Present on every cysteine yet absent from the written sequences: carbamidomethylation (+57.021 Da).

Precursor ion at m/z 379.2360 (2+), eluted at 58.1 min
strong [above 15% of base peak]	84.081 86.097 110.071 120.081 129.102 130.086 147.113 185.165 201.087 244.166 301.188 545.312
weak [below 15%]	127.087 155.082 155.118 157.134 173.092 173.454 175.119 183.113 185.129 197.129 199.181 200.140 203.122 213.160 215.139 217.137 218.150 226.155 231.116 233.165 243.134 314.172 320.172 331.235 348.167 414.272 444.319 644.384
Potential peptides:
* IVMIGPK [confident, 99%]
Mods: none
Molecular formula: C35H64N8O8S
Calculated monoisotopic mass: 756.4568 Da
Error: +0.9 ppm
Explained intensity: 65%
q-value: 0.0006
Source protein: Helicase C-terminal domain protein (HMPREF0397_1790, D5RF05)
Taxon: Fusobacterium nucleatum
Stretches of unproven order: none
What each peak is: y1 (147.113) | y2 (244.166) | y3 (301.188) | y4 (414.272) | y5 (545.312) | y6 (644.384) | b2 (213.160) | y1-H2O (129.102) | y1-NH3 (130.086) | y2-H2O (226.155) | a2 (185.165) | internal-GP-CO (127.087) | internal-GP (155.082) | internal-VM-CO (203.122) | internal-VM (231.116) | imm(K-NH3) (84.081) | imm(L/I) (86.097)

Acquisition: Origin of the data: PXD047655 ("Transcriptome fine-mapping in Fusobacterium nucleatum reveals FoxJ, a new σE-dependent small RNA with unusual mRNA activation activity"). The origin of the sample is Fusobacterium nucleatum subsp. nucleatum ATCC 23726. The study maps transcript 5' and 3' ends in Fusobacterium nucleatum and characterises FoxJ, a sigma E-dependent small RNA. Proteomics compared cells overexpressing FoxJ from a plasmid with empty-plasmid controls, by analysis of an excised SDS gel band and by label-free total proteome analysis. Conditions of this sample: strain: ATCC 23726; material: cells; genome: NZ_CP028109.1. Proteolysis was carried out with trypsin. Setup: Orbitrap Fusion, HCD.